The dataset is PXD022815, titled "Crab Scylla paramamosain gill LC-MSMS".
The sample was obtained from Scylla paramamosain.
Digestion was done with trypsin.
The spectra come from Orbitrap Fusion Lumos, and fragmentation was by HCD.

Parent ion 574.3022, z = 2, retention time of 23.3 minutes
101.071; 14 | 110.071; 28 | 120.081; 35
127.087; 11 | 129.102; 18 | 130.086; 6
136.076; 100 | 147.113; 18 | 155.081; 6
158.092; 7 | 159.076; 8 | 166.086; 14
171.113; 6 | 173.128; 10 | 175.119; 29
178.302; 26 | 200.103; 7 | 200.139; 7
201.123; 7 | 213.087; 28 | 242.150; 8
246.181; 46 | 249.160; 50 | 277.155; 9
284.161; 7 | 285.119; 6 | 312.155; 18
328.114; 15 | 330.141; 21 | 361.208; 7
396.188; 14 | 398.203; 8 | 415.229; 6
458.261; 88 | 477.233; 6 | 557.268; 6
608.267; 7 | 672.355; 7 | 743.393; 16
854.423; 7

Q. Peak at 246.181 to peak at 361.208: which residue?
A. Taking the difference yields 115.027, in agreement with aspartate (D), residue mass 115.027.

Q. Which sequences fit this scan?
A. YLQAVDPDVK - high, 99%

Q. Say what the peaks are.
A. 101.071 immonium Q | 129.102 y1-H2O | 130.086 y1-NH3 | 136.076 immonium Y | 147.113 y1 | 171.113 int(AV) | 200.103 int(QA) | 213.087 int(DP) | 242.150 int(LQ) | 246.181 y2 | 249.160 a2 | 277.155 b2 | 312.155 int(VDP) | 328.114 int(DPD) | 361.208 y3 | 458.261 y4 | 672.355 y6 | 743.393 y7 | 854.423 y8-NH3

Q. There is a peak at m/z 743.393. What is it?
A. That's y7 at m/z 743.393, in other words the last 7 residues (AVDPDVK), charge 1+.

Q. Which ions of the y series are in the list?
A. y1, y2, y3, y4, y6 and y7.

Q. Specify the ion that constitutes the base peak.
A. m/z 136.076, ion immonium Y, the immonium ion of tyrosine.